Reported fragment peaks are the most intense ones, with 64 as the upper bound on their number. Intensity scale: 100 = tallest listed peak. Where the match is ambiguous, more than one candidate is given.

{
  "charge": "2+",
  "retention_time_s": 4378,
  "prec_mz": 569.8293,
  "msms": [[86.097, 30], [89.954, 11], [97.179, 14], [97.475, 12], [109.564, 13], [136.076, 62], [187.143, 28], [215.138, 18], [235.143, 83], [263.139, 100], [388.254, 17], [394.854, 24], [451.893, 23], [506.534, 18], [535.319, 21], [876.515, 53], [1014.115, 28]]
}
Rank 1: VYIIDFGLAK, probability 85%; alternatively anything else, probability 15%
Intensity explained: 66% | Order not fixed by the main ion series: V1-Y2, I3-D5, G7-K10
Assignments:
b2	263.139
a2	235.143
immonium Y	136.076
y8	876.515
immonium L/I	86.097
y5	535.319
y4	388.254

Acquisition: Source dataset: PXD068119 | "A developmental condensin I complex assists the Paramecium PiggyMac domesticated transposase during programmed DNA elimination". Taxon: Paramecium tetraurelia. Proximity-labelled proteins separated in gel; plugs destained, reduced (DTT), alkylated (IAA), trypsin digested, ZipTip desalted; nano-LC C18 98-min gradient on Q Exactive Plus, positive mode, Top20 HCD DDA. Proteins were cut into peptides with trypsin.